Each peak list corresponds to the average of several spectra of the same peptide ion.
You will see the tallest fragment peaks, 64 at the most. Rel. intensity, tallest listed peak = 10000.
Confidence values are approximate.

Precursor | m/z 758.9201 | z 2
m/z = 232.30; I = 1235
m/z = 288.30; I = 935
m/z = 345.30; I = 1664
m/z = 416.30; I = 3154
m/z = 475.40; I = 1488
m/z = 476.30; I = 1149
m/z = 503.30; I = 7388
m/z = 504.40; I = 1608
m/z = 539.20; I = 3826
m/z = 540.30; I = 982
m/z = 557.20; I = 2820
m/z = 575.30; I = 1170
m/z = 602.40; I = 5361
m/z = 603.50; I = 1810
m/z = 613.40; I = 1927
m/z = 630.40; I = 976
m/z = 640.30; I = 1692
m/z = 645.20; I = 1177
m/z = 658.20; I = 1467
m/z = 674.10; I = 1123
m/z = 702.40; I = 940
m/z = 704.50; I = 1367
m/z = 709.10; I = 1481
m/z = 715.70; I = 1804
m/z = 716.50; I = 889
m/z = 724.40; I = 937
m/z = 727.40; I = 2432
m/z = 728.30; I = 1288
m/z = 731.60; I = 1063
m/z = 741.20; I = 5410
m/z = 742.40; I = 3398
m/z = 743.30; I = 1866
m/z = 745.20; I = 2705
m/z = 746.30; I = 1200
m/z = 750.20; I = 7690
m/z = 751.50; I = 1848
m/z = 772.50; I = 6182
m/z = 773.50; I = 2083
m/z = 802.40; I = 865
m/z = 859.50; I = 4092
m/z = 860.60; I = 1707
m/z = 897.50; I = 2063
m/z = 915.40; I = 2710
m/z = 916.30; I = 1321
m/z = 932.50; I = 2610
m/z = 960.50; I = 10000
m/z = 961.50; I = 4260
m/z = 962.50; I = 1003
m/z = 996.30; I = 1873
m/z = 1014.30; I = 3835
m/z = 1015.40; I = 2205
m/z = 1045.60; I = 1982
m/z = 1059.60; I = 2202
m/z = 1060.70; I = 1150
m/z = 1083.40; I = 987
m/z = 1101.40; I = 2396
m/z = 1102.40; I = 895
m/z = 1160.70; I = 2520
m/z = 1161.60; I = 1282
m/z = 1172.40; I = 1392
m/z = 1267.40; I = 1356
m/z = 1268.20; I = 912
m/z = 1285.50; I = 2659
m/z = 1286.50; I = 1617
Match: GLGETVTSGIVSALGR (very strong, 99%)
Theoretical neutral mass: 1515.8257 Da; Source protein: Periplasmic serine endoprotease DegP (degP, P0C0V0); Position in protein: 198-213
Peak annotations:
- 232.30: y2
- 345.30: y3
- 416.30: y4
- 503.30: y5
- 504.40: y5 M+1
- 539.20: b6-H2O
- 540.30: b6-H2O M+1
- 557.20: b6
- 602.40: y6
- 603.50: y6 M+1
- 630.40: a7
- 640.30: b7-H2O
- 658.20: b7
- 674.10: y14++
- 727.40: b8-H2O
- 728.30: b8-H2O M+1
- 745.20: b8
- 746.30: b8 M+1
- 750.20: precursor-H2O++
- 772.50: y8
- 773.50: y8 M+1
- 802.40: b9
- 859.50: y9
- 860.60: y9 M+1
- 897.50: b10-H2O
- 915.40: b10
- 916.30: b10 M+1
- 960.50: y10
- 961.50: y10 M+1
- 1014.30: b11
- 1015.40: b11 M+1
- 1059.60: y11
- 1060.70: y11 M+1
- 1083.40: b12-H2O
- 1101.40: b12
- 1102.40: b12 M+1
- 1160.70: y12
- 1161.60: y12 M+1
- 1172.40: b13
- 1285.50: b14
- 1286.50: b14 M+1

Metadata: Organism of origin: Escherichia coli. MS/MS fragmentation: CID. Fragments were measured at unit resolution, so match them within 0.5 m/z.